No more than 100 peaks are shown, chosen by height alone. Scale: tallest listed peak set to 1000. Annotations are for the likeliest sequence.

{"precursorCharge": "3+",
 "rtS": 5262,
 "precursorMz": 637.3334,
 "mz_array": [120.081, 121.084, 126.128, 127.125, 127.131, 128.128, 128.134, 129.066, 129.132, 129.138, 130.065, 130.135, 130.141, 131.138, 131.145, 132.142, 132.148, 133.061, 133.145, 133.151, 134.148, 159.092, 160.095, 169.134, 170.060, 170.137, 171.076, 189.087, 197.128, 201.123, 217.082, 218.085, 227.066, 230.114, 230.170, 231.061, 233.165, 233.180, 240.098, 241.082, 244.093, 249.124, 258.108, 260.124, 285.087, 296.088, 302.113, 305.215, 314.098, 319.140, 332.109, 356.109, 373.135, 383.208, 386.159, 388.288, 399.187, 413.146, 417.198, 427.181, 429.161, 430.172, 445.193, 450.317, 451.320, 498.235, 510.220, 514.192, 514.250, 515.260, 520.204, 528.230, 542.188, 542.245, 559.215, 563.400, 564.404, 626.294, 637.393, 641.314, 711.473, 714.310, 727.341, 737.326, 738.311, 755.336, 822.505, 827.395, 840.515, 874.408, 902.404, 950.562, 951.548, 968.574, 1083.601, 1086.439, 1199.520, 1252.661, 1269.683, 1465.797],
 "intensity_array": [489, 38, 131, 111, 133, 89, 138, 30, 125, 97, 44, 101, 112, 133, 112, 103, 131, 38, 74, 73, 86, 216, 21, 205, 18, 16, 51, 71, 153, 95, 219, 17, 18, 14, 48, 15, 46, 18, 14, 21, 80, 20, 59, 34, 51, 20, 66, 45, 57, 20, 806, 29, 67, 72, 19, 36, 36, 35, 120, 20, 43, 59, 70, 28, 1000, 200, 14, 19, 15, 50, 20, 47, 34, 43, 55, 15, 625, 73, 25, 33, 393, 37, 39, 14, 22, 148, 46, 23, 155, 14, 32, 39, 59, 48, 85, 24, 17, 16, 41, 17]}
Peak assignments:
y1	451.320
y2	564.404
y3	711.473
y4	840.515
y5	968.574
y6	1083.601
y7	1269.683
y9	1465.797
b2	217.082
b3	332.109
b4	445.193
b5	542.245
b6	641.314
b7	827.395
b10	1199.520
y4-H2O	822.505
y5-H2O	950.562
y5-NH3	951.548
y7-NH3	1252.661
b3-H2O	314.098
b4-H2O	427.181
a2	189.087
a4	417.198
a5	514.250
int. PV-CO	169.134
int. PV	197.128
int. QE-CO	230.114
int. DD	231.061
int. QE-H2O	240.098
int. DQ	244.093
int. QE	258.108
int. WD	302.113
int. DQE	373.135
int. PVW	383.208
int. WDQ	430.172
int. PVWD	498.235
int. DQEF	520.204
int. WDQE	559.215
int. PVWDQ	626.294
int. PVWDQE	755.336
imm F	120.081
imm W	159.092
tag ion	305.215
reporter ion	126.128
reporter ion	127.125
reporter ion	127.131
reporter ion	128.128
reporter ion	128.134
reporter ion	129.132
reporter ion	129.138
reporter ion	130.135
reporter ion	130.141
reporter ion	131.138
reporter ion	131.145
reporter ion	132.142
reporter ion	132.148
reporter ion	133.145
reporter ion	133.151
reporter ion	134.148
imm F M+1	121.084
imm W M+1	160.095
int. PV-CO M+1	170.137
b2 M+1	218.085
Putative IDs:
- TDDIPVWDQEFLK[TMTpro], high
Modified residues: a TMTpro tag on K13
Mass error: -0.5 ppm
Explained intensity: 87%
Observed mass: 1908.978 Da

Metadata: The sample was prepared from Rattus norvegicus. Enzyme: trypsin. Spectra were acquired on Q Exactive HF.